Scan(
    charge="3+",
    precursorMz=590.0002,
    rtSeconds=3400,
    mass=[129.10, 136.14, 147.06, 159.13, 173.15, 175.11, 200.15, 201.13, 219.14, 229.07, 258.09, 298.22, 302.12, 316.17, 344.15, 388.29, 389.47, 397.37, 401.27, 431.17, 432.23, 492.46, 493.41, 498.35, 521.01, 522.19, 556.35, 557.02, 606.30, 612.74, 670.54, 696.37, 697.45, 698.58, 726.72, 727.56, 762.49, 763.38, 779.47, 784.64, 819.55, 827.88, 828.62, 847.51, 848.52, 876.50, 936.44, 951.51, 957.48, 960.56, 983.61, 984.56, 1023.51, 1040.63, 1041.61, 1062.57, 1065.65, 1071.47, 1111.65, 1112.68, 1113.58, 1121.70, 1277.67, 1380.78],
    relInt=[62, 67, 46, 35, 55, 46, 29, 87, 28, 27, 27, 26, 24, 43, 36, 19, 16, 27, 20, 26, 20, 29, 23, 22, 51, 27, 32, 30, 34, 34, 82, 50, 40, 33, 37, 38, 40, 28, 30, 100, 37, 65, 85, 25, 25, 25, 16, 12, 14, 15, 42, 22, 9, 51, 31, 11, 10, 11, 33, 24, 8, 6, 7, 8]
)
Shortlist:
1. LSDIDLAGPLQKEIQK (confidence 0.99)
Modified residues: none
Explained intensity: 50%
Backbone bonds with an ion: 11 of 15
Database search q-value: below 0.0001
From protein: Condensin complex subunit 1 (Ncapd2, Q8K2Z4)
Position in protein: 441-456
Precursor neutral mass: 1766.979 Da
Order taken from the database: P9-L10, Q11-E13, I14-Q15
Annotation: {"y1-H2O": 129.10, "y1": 147.06, "a2": 173.15, "b2": 201.13, "y2-NH3": 258.09, "b3-H2O": 298.22, "b3": 316.17, "y3": 388.29, "a4": 401.27, "y8^2": 492.46, "b10^2": 498.35, "y9^2": 521.01, "y10^2": 556.35, "y11^2": 612.74, "y12^2": 670.54, "y13^2": 726.72, "y14^2": 784.64, "y15^2": 827.88, "y8": 983.61, "y8 13C": 984.56, "y9": 1040.63, "y9 13C": 1041.61, "y10": 1111.65, "y10 13C": 1112.68, "b13": 1380.78}

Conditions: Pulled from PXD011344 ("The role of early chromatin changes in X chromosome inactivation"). Organism of origin: Mus musculus. Conditions of this sample: strain: TX1072 female embryonic stem cell line or derived clone; material: embryonic stem cell nuclear extract; extract: anti-FLAG immunoprecipitation, on-bead digest. The protease here was trypsin. Instrument: Orbitrap Fusion; fragmentation: HCD. MS2 resolution: low (0.5 m/z tolerance).